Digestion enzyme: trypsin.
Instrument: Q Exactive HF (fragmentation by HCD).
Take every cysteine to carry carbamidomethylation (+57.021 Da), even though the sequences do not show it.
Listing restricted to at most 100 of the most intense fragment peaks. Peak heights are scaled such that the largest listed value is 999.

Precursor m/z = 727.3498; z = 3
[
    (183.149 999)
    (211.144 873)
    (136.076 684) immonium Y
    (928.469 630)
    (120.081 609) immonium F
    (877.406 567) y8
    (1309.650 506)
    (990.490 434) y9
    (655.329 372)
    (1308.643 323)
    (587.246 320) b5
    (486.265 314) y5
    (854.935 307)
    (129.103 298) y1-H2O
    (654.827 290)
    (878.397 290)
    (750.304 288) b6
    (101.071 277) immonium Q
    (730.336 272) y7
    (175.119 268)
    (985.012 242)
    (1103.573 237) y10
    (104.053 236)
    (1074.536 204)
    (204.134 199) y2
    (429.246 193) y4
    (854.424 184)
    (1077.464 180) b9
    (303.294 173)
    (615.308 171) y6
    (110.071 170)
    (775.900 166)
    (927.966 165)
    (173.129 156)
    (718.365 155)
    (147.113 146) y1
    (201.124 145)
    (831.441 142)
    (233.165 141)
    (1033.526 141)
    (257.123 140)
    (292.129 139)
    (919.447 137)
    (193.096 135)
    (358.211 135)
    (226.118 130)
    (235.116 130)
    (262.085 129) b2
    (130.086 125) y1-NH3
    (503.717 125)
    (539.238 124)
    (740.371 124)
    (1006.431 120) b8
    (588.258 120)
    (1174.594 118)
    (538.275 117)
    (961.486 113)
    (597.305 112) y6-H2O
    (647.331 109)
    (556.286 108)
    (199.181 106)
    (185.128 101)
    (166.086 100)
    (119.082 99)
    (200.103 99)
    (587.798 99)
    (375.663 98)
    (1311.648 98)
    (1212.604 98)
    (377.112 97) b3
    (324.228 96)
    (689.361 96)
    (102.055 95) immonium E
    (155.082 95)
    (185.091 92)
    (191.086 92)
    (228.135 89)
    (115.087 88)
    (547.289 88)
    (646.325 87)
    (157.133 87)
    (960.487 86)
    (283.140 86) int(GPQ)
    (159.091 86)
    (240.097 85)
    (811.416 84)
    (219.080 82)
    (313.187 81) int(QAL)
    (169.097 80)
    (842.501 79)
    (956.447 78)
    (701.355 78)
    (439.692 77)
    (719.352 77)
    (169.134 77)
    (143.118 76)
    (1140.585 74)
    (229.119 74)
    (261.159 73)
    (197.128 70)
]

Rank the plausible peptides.
1. TCDPLYQQALLFDEGPQGK | 0.99
Looks chimeric with: IPIFSAAGLPHNEIAAQICR, charge 3, m/z 726.72; its peaks: 175.119 y1, 211.144 b2, 324.228 b3, 647.331 y5, 718.365 y6, 960.487 y8, 1074.536 y9, 1308.643 y11